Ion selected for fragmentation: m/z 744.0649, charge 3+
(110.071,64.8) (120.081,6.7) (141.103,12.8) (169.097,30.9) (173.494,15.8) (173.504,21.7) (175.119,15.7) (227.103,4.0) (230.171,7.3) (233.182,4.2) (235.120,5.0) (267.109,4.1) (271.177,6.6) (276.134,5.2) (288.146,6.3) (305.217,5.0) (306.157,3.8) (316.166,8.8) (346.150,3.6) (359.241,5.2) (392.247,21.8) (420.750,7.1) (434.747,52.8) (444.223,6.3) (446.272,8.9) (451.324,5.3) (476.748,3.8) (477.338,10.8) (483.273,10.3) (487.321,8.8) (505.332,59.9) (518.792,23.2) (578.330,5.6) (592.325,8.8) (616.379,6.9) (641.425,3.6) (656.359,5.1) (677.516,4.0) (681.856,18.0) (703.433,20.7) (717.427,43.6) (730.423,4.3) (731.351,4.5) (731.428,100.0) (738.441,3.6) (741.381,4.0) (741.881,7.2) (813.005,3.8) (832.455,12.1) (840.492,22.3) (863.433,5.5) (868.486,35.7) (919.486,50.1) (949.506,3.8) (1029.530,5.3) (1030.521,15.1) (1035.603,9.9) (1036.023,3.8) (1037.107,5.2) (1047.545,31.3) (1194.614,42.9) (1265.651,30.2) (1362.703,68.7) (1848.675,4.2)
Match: (+304.21)-SLPEHPAFQSDTGISALR
Estimated confidence: confident
Mods: a TMTpro tag on the N-terminus | Monoisotopic mass: 2229.1714 Da | Mass error: +0.6 ppm | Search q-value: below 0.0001 | Organism: Mus musculus | Residues the ladder does not order: P3-E4, G13-I14, A16-L17
Ions assigned:
(110.071,64.8) [H immonium] (120.081,6.7) [F immonium] (141.103,12.8) [int PA-28] (169.097,30.9) [int PA] (173.494,15.8) [?] (173.504,21.7) [?] (175.119,15.7) [y(1)] (227.103,4.0) [int PE] (230.171,7.3) [?] (233.182,4.2) [?] (235.120,5.0) [int HP] (267.109,4.1) [int EH] (271.177,6.6) [y(2)-17] (276.134,5.2) [int FQ] (288.146,6.3) [?] (305.217,5.0) [tag ion] (306.157,3.8) [int HPA] (316.166,8.8) [int PAF] (346.150,3.6) [?] (359.241,5.2) [y(3)] (392.247,21.8) [b(1)] (420.750,7.1) [?] (434.747,52.8) [b(5)^2] (444.223,6.3) [int PAFQ] (446.272,8.9) [y(4)] (451.324,5.3) [?] (476.748,3.8) [?] (477.338,10.8) [a(2)] (483.273,10.3) [b(6)^2] (487.321,8.8) [b(2)-18] (505.332,59.9) [b(2)] (518.792,23.2) [b(7)^2] (578.330,5.6) [?] (592.325,8.8) [b(8)^2] (616.379,6.9) [y(6)] (641.425,3.6) [?] (656.359,5.1) [b(9)^2] (677.516,4.0) [?] (681.856,18.0) [y(13)^2] (703.433,20.7) [a(4)] (717.427,43.6) [y(7)] (730.423,4.3) [?] (731.351,4.5) [?] (731.428,100.0) [b(4)] (738.441,3.6) [?] (741.381,4.0) [y(14)-18^2] (741.881,7.2) [?] (813.005,3.8) [?] (832.455,12.1) [y(8)] (840.492,22.3) [a(5)] (863.433,5.5) [y(16)^2] (868.486,35.7) [b(5)] (919.486,50.1) [y(9)] (949.506,3.8) [?] (1029.530,5.3) [y(10)-18] (1030.521,15.1) [y(10)-17] (1035.603,9.9) [?] (1036.023,3.8) [?] (1037.107,5.2) [?] (1047.545,31.3) [y(10)] (1194.614,42.9) [y(11)] (1265.651,30.2) [y(12)] (1362.703,68.7) [y(13)] (1848.675,4.2) [?]

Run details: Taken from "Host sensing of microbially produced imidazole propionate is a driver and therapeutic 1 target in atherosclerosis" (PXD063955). The sample was obtained from Mus musculus. Proteins were subjected to digestion with trypsin. Instrument: Orbitrap Fusion; fragmentation: HCD.